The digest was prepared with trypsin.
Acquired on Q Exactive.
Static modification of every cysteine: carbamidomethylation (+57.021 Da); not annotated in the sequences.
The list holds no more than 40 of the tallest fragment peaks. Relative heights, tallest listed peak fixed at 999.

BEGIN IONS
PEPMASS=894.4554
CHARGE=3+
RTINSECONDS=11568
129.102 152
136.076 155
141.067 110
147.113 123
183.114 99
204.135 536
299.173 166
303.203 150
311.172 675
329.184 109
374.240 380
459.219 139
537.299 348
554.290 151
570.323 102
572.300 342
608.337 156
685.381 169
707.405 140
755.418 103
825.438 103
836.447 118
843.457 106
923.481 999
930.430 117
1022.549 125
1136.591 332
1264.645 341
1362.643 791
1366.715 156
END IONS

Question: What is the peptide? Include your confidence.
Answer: ISSVNAISALCEATGANVSEVAYAVGK - 99%

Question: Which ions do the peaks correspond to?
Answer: 129.102 -> y1-H2O | 136.076 -> imm. Y | 147.113 -> y1 | 183.114 -> b2-H2O | 204.135 -> y2 | 303.203 -> y3 | 374.240 -> y4 | 537.299 -> y5 | 554.290 -> b6-H2O | 572.300 -> b6 | 608.337 -> y6 | 685.381 -> b7 | 707.405 -> y7 | 825.438 -> b9-H2O | 836.447 -> y8 | 843.457 -> b9 | 923.481 -> y9 | 1022.549 -> y10 | 1136.591 -> y11 | 1264.645 -> y13

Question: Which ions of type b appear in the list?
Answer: b6, b7 and b9.

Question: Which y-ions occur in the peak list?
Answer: y1, y2, y3, y4, y5, y6, y7, y8, y9, y10, y11 and y13.

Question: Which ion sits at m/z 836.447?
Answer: mz=836.447; ion=y8; description=the last 8 residues (EVAYAVGK), charge 1+

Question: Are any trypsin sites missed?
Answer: No site was missed.